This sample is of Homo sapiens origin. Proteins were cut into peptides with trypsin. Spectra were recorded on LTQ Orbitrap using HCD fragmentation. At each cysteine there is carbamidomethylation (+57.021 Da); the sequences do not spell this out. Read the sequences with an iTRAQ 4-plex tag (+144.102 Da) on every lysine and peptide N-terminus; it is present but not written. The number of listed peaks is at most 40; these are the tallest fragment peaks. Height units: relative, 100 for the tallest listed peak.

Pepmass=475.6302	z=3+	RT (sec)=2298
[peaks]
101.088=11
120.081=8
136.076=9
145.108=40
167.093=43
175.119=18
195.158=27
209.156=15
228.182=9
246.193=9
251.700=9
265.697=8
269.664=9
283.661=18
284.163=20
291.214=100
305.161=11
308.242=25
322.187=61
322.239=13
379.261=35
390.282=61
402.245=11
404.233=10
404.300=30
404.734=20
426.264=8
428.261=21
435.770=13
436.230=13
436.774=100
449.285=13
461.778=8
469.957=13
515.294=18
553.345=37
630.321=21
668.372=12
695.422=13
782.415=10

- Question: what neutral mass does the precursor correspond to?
  It comes to 1423.869 Da, via (m/z − 1.00728) × 3.

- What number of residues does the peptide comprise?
  Peptide length = 8 residues.

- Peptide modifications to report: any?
  No, there is none to report.

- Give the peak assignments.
  y1 = 291.214, y2 = 390.282, y3 = 553.345, y4 = 668.372, y5 = 782.415, b1²⁺ = 209.156, b2²⁺ = 265.697, b3²⁺ = 322.239, b4²⁺ = 379.261, b5²⁺ = 436.774, b5-NH3²⁺ = 428.261, p-NH3³⁺ = 469.957, Imm-Y = 136.076, whole tag = 145.108

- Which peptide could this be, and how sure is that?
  {"KLINDYVK": "confident, 99%"}

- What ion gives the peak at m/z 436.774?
  m/z 436.774 = b5²⁺; the first 5 residues (KLIND), charge 2+.

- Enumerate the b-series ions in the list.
  b1, b2, b3, b4 and b5.

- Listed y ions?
  y1, y2, y3, y4 and y5.